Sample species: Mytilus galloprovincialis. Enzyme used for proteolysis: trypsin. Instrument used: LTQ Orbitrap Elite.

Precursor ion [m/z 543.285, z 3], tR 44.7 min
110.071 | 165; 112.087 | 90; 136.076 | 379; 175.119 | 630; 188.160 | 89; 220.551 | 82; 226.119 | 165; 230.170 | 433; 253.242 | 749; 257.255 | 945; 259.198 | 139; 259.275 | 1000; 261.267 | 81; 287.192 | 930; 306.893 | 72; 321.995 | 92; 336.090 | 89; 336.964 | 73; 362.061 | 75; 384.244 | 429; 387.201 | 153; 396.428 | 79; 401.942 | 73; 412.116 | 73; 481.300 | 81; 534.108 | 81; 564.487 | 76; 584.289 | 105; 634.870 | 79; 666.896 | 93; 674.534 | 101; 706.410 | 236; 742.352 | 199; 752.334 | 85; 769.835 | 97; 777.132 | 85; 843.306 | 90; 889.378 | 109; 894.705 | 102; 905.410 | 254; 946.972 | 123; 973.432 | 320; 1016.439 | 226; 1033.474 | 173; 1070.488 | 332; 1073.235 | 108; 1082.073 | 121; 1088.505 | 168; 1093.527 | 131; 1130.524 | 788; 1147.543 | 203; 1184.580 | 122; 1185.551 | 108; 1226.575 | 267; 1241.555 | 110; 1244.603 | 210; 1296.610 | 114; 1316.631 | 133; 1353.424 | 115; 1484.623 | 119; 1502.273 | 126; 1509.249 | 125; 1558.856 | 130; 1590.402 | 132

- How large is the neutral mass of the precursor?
  First m/z − 1.00728, then × 3: 1626.833 Da.

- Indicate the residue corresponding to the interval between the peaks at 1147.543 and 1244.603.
  The residue matching the gap of 97.060 is proline (P), residue mass 97.053.

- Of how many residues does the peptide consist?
  Its length is 12 residues.

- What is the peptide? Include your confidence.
  (+229.16)-GPPPQYSERPDR
Certainty: confident, 99%
Could also be: none in contention

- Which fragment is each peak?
  immonium R-17: 112.087
immonium Y: 136.076
y1: 175.119
whole tag: 230.170
a1: 259.198
b1: 287.192
b2: 384.244
y3: 387.201
b3: 481.300
b5: 706.410
y6-17: 742.352
y7-17: 905.410
y8-17: 1033.474
y9-17: 1130.524
y9: 1147.543
y10: 1244.603

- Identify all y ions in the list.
  y1, y3, y9 and y10.